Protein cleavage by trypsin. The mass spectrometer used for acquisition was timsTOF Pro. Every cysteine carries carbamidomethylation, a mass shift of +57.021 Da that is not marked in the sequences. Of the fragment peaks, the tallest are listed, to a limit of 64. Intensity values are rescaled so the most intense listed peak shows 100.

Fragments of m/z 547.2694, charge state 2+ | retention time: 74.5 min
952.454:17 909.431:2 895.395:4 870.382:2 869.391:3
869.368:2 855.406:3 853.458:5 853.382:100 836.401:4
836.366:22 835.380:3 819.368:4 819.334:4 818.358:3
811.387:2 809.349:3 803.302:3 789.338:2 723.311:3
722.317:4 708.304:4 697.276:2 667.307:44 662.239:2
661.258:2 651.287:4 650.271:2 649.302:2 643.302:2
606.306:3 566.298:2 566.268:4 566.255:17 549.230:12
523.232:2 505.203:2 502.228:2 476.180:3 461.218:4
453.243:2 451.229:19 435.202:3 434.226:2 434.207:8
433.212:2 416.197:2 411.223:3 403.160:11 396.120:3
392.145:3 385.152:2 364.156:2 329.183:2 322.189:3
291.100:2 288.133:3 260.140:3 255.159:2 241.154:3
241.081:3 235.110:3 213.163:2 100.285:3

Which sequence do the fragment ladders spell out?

At charge 2+, a precursor m/z of 547.2694 gives a neutral mass of 1092.524 Da.

y ions: C-terminus first, starting mass water plus a proton (19.018):
y? 451.229: +432.211 = a gap that this step does not resolve
y? 566.255: +115.026 = D
y? 667.307: +101.052 = T
y? 853.382: +186.075 = W
y? 952.454: +99.072 = V
MH+ minus the last y ion: 141.08 = V with the terminal +42.01

b ladder, read from the N-terminal end, beginning with a proton (1.007):
b? 241.154: +240.147 = a gap that this step does not resolve
b? 643.302: +402.148 = a gap that this step does not resolve
From the last b ion to the whole peptide (MH+, less water): 432.22 = a gap that this step does not resolve

Result: [+42.0106]-VVWTD<gap 432.211>, incomplete where a mass is shown.

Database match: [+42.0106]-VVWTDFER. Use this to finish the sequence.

432.211 Da is FER, whose residues add up to 432.212.
Calculated mass 1092.524 Da; observed 1092.524 Da.

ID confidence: 0.99
Assignments: 241.154 is b2 | 260.140 is internal WT-CO | 288.133 is internal WT | 385.152 is internal WTD-H2O | 392.145 is internal DFE | 403.160 is internal WTD | 434.207 is y3-NH3 | 451.229 is y3 | 502.228 is internal VWTD | 549.230 is y4-NH3 | 566.255 is y4 | 643.302 is b5 | 650.271 is y5-NH3 | 667.307 is y5 | 853.382 is y6 | 952.454 is y7